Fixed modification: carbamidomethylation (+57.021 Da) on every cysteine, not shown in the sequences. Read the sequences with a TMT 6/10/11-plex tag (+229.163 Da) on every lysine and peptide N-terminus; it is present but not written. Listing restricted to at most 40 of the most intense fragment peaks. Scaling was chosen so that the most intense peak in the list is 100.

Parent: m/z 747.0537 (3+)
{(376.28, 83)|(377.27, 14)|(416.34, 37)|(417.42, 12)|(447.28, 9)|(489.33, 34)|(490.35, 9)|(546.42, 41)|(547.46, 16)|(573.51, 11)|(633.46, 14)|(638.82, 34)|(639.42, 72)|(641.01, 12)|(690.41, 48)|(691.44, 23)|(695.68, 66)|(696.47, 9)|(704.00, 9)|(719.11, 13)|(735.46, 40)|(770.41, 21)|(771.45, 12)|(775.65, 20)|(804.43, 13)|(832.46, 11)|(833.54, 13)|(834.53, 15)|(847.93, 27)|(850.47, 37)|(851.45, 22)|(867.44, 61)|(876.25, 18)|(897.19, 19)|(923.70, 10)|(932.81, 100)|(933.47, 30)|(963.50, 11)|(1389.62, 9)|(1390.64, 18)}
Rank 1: SVPAWSCQMICGSGLK - near certain
Formula: C91[13C]8H161N23[15N]2O27S3
Monoisotopic mass: 2238.1365 Da
Bonds covered: 10 of 15
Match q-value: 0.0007
Protein: Acetyl-CoA acetyltransferase, cytosolic (ACAT2, Q9BWD1)
Organism: Homo sapiens
Measured neutral mass: 2238.139 Da
Ion assignments: 376.28: y1, 377.27: y1 iso1, 416.34: b2, 417.42: b2 iso1, 489.33: y2, 490.35: y2 iso1, 546.42: y3, 547.46: y3 iso1, 573.51: b8^2, 633.46: y4, 638.82: b9^2, 690.41: y5, 691.44: y5 iso1, 695.68: b10^2, 735.46: y11^2, 770.41: b5, 771.45: b5 iso1, 775.65: b11^2, 832.46: y6-H2O, 833.54: y6-NH3, 850.47: y6, 851.45: y6 iso1, 876.25: b14^2, 923.70: b15-H2O^2, 932.81: b15^2, 963.50: y7, 1389.62: b10

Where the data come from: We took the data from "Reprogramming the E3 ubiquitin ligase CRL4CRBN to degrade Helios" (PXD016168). The sample is from Homo sapiens. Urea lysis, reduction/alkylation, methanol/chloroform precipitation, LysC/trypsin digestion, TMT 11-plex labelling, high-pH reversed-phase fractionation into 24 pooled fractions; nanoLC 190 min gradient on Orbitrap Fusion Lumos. Experimental condition: run type: fraction series; strain: Jurkat; material: cells; health: T-cell acute lymphoblastic leukemia cell line; time: 4 hours; tmt channels: vehicle (DMSO) x3, ALV1 1 µM, ALV2 1 µM; fraction: 5. The sample was digested using trypsin. MS/MS on Orbitrap Fusion Lumos, fragmentation by CID. Fragments were measured at unit resolution, so match them within 0.5 m/z.